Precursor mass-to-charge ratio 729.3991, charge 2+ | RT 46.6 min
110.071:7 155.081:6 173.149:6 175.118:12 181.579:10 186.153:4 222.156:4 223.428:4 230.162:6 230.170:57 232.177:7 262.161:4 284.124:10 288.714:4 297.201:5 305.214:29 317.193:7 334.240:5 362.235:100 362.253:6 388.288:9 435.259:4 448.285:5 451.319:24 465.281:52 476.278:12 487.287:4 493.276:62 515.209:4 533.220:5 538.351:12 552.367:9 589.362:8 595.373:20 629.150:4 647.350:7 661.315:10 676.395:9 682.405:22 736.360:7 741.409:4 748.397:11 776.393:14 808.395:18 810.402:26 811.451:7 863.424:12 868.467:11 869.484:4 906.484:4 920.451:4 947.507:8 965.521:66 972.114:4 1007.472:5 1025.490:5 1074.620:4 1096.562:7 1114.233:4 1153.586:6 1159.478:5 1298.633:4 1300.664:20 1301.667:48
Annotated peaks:
internal-PG: 155.081
internal-PGE: 284.124
tag ion: 305.214
a1: 334.240
b1: 362.235
y1: 451.319
a2: 465.281
b2: 493.276
internal-PGESGS: 515.209
y2: 538.351
y3: 595.373
b4: 647.350
y4: 682.405
a5: 748.397
b5: 776.393
y5: 811.451
b6: 863.424
y6: 868.467
b7: 920.451
y7-H2O: 947.507
y7: 965.521
b8: 1007.472
y8: 1096.562
First choice: (tmtpro)-GMPGESGSK(tmtpro)
Confidence in the match: secure, 99%
Mods: a TMTpro tag on the N-terminus and a TMTpro tag on K9; Monoisotopic mass: 1456.7841 Da; Precursor error: -0.3 ppm; Explained intensity: 57%; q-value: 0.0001; Protein: Collagen alpha-1(XI) chain (Col11a1, Q61245); Neutral mass: 1456.784 Da; Stretches of unproven order: none
Likely co-fragmented peptide: (tmtpro)-GNLSTETK(tmtpro) (2+, m/z 729.43): b2 476.278, y2 552.367, b3 589.362, b4 676.395, y5 869.484, b6 906.484

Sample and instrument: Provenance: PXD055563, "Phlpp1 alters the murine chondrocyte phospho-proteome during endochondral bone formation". The specimen is from Mus musculus. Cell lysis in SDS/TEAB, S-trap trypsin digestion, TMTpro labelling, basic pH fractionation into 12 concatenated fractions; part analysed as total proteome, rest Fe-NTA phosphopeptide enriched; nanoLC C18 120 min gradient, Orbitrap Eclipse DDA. Enzymatic digestion was performed using trypsin.